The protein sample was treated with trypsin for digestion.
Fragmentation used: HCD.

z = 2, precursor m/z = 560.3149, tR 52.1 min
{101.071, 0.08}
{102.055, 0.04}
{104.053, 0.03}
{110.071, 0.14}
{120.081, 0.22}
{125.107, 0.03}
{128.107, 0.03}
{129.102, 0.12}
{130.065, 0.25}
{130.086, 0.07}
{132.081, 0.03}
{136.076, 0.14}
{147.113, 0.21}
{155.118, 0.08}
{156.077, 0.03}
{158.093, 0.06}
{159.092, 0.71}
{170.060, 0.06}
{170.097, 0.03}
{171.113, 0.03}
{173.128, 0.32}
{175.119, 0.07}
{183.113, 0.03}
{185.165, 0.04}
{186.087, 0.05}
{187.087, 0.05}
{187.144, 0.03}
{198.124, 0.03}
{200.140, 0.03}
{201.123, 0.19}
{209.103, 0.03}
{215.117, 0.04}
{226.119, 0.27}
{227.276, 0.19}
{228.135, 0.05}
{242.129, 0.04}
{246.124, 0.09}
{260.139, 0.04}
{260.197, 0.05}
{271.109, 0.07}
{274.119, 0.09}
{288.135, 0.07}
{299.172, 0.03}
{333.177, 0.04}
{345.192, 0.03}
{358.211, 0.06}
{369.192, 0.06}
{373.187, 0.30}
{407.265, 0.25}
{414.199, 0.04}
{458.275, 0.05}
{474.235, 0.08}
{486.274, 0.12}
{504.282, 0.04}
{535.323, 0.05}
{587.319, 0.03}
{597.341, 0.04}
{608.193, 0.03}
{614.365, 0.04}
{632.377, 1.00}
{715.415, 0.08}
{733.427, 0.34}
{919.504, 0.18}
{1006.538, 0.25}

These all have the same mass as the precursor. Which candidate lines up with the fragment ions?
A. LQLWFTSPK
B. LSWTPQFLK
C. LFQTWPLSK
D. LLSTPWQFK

B, which is LSWTPQFLK. Match counts for b and y ions: 2 for A, 9 for B, 2 for C and 2 for D.

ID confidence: very strong
Fragment annotation: 632.377 y5+ | 159.092 W immonium | 733.427 y6+ | 173.128 a2+ | 373.187 internal PQF | 226.119 internal PQ | 1006.538 y8+ | 407.265 y3+ | 120.081 F immonium | 147.113 y1+ | 201.123 b2+ | 919.504 y7+ | 129.102 y1-H2O+ | 486.274 internal PQFL | 246.124 internal SW-CO | 274.119 internal SW | 101.071 Q immonium | 715.415 y6-H2O+ | 474.235 internal TPQF | 130.086 y1-NH3+ | 288.135 internal WT | 369.192 b3-H2O+ | 358.211 y6-H2O++ | 260.197 y2+ | 535.323 y4+ | 260.139 internal WT-CO | 198.124 internal PQ-CO | 183.113 b2-H2O+